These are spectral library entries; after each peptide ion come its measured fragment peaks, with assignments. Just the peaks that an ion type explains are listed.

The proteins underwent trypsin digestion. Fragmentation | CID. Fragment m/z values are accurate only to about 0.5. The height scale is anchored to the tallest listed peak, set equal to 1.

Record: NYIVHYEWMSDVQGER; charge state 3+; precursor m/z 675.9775
1) 361.29 [0.41] (y3+)
2) 391.20 [0.14] (b3+)
3) 461.24 [0.18] (y8++)
4) 489.37 [0.45] (y4+)
5) 553.41 [0.23] (b8++)
6) 588.37 [0.28] (y5+)
7) 619.03 [0.73] (b9++ or y10++)
8) 703.44 [0.18] (y6+)
9) 704.33 [0.08] (y6+ M+1)
10) 720.00 [0.44] (b11++)
11) 790.43 [0.65] (y7+ or b6+)
12) 818.61 [0.40] (y13++)
13) 833.56 [1.00] (b13++)
14) 874.89 [0.47] (y14++)
15) 919.52 [0.17] (b7+)
16) 921.56 [0.10] (y8+)
17) 926.71 [0.50] (b15++)
18) 956.51 [0.09] (y15++)
19) 1105.61 [0.21] (b8+)
20) 1106.59 [0.18] (b8+ M+1)
How sure: near certain, 99%

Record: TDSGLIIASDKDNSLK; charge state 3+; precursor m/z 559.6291
1) 217.10 [0.09] (b2+)
2) 329.23 [0.07] (y3-H2O+)
3) 461.35 [0.04] (y4+)
4) 542.21 [0.12] (b11-H2O++)
5) 545.85 [0.11] (y10++)
6) 602.63 [0.34] (y11++)
7) 722.01 [0.13] (y14-H2O++)
8) 731.18 [1.00] (y14++)
9) 788.62 [0.14] (y15++)
How sure: near certain, 99%